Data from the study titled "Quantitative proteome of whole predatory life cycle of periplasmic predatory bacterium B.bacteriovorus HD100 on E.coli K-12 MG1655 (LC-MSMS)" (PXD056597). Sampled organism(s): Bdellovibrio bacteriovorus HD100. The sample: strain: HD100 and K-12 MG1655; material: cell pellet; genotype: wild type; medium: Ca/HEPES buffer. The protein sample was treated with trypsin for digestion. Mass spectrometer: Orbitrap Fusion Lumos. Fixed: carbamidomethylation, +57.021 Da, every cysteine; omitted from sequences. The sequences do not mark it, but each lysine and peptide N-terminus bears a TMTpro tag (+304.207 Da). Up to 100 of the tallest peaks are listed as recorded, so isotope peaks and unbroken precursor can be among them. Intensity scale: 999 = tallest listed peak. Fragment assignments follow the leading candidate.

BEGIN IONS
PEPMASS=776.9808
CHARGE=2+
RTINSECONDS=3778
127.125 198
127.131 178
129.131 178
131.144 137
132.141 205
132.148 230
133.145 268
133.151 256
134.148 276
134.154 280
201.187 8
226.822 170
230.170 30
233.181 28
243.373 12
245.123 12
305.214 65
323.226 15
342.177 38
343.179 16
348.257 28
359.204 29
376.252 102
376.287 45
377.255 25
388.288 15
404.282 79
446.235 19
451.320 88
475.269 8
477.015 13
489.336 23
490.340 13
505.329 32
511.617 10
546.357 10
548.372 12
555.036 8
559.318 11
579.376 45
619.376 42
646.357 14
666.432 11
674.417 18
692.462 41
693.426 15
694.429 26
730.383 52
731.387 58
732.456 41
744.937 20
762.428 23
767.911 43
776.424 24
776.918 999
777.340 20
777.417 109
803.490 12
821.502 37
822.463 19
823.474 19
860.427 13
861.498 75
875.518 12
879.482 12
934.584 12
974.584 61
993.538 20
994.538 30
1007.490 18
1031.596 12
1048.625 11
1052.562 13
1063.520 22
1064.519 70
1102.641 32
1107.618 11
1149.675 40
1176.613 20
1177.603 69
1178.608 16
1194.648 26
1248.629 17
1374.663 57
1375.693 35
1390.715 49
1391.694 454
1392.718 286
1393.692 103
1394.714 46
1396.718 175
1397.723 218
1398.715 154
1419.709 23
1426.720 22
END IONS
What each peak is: reporter 127.125, reporter 127.131, reporter 129.131, reporter 131.144, reporter 132.141, reporter 132.148, reporter 133.145, reporter 133.151, reporter 134.148, reporter 134.154, whole tag 305.214, a1 376.287, b1 404.282, y1 451.320, b2 505.329, y2 579.376, b3 619.376, y3 692.462, b4 732.456, y4-H2O 803.490, y4 821.502, b5 861.498, y5 934.584, b6 974.584, y6-NH3 1031.596, y6 1048.625, b7 1102.641, y7 1149.675
Shortlist:
1. VTNLEIQK, very high, 99%
Theoretical neutral mass: 1551.9481 Da | Precursor mass error: -0.7 ppm | Share of listed intensity explained: 42% | Backbone bonds with an ion: 7 of 7 | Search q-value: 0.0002 | From protein: Lipoprotein (Bd0210, Q6MR85) | Residues: 218-225 | Organism: Bdellovibrio bacteriovorus | Residues whose order the peaks leave open: none
Probable second peptide in the scan: ALGFEGNLSPSR, 2+, precursor 776.42. Ions: y3 359.204, y4 446.235, b2 489.336, b3 546.357, y5 559.318, b4 693.426, y7 730.383, b5 822.463, b6 879.482, y10 1063.520